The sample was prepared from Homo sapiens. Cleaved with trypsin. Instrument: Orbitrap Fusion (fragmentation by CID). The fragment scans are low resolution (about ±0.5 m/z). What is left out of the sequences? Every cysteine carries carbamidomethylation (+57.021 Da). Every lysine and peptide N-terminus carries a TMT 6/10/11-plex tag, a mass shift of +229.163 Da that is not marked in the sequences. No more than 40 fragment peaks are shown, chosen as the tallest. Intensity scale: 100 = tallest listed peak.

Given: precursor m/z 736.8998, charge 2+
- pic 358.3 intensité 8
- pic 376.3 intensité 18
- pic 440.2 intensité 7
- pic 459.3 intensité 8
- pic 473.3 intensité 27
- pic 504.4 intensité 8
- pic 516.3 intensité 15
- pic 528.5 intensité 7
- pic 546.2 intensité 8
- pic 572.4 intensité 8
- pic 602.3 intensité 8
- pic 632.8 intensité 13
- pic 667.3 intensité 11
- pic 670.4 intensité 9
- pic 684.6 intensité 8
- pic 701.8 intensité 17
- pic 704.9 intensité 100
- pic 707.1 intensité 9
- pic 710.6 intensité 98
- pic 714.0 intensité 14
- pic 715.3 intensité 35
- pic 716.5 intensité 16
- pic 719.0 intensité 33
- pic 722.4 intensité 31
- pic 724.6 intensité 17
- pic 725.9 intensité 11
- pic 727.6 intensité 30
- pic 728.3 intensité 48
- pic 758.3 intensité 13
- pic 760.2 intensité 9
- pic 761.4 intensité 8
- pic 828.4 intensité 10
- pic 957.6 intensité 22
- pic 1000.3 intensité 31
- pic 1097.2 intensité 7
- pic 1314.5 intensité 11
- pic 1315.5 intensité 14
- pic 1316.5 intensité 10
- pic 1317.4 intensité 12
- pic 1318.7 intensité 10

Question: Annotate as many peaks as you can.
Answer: 516.3 is y_4 | 758.3 is y_6 +LE | 1000.3 is y_8 +EI | 358.3 is b_2 +AG | 473.3 is b_3 +D | 602.3 is b_4 +E | 715.3 is b_5 +I | 828.4 is b_6 +L | 957.6 is b_7 +E | 728.3 is precursor-18^2 | 716.5 is b_5 M+1

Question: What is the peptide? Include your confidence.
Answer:
1) AGDEILEINNR [99%]

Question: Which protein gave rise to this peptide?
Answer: Rho guanine nucleotide exchange factor TIAM1 (TIAM1, Q13009), residues 891 to 901.